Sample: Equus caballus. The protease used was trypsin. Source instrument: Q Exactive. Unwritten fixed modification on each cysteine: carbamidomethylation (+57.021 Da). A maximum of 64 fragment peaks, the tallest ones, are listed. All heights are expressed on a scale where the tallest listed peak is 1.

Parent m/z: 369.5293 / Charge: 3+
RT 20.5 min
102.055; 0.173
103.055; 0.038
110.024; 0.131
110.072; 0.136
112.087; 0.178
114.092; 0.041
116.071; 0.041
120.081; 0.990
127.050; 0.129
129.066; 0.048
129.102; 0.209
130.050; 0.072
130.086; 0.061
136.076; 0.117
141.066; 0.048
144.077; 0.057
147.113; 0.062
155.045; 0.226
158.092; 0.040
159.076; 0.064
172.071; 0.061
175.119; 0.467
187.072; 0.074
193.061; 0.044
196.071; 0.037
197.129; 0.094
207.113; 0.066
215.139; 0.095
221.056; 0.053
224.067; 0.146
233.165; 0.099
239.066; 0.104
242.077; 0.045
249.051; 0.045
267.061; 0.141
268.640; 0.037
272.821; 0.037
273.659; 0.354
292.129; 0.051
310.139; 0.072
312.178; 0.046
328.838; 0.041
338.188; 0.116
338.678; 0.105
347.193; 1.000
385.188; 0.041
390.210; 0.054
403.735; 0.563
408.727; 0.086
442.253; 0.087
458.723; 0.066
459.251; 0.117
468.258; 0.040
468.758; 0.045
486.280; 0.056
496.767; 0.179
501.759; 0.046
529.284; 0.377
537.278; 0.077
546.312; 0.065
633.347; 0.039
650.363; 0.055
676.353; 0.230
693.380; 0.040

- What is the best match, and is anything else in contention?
  NGEIFSQRR - 99%

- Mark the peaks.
  m/z 102.055: imm(E)
m/z 112.087: imm(R-NH3)
m/z 120.081: imm(F)
m/z 144.077: a2+
m/z 155.045: b2-NH3+
m/z 158.092: y1-NH3+
m/z 159.076: GE-CO internal
m/z 172.071: b2+
m/z 175.119: y1+
m/z 187.072: GE internal
m/z 273.659: y4++
m/z 338.188: y5-H2O++
m/z 338.678: y5-NH3++
m/z 347.193: y5++
m/z 403.735: y6++
m/z 442.253: y3-NH3+
m/z 459.251: y7-H2O++
m/z 468.258: y7++
m/z 468.758: y7++ M+1
m/z 496.767: y8++
m/z 529.284: y4-NH3+
m/z 546.312: y4+
m/z 676.353: y5-NH3+
m/z 693.380: y5+

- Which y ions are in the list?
  y1, y4, y5, y6, y7 and y8.

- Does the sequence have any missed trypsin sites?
  Missed cleavages: 1; C-terminal to R8.